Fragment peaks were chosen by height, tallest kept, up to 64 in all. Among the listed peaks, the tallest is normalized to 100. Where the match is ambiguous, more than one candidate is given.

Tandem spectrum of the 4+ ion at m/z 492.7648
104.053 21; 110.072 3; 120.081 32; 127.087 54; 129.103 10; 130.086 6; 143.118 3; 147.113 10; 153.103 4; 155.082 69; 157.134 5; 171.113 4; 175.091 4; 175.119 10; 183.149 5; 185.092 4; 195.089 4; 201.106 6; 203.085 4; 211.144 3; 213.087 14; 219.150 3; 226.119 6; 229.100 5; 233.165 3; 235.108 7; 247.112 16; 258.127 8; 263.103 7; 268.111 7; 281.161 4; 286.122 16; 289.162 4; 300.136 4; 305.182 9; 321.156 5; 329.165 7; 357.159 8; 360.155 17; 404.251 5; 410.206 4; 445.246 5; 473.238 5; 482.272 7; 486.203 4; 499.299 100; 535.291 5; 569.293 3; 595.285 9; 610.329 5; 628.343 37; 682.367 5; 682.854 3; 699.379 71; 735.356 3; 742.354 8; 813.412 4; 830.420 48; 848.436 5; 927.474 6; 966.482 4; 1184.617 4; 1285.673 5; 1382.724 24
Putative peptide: LPDFIPTAGRDHIMVSAK, firm
Mods: none
Elemental formula: C88H142N24O25S
Theoretical neutral mass: 1967.0299 Da
Explained intensity: 20%
Cleavages seen: 9 of 17
Protein match: GTPase HflX (hflX, P94478)
Residues whose order the peaks leave open: L1-P2, D3-F4, A8-I13, S16-A17
Annotated peaks:
mz,ion
104.053,imm(M)
110.072,imm(H)
120.081,imm(F)
129.103,y1-18
130.086,y1-17
147.113,y1
183.149,a2
211.144,b2
305.182,y3
404.251,y4
445.246,a4
473.238,b4
535.291,y5
682.854,y13-18^2
1184.617,y11
1285.673,y12
1382.724,y13

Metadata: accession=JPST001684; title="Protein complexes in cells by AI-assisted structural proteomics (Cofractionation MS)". Organism(s): Bacillus subtilis subsp. subtilis str. 168. Sample details: strain: 168. Protein digestion was performed with trypsin. Instrument: Q Exactive.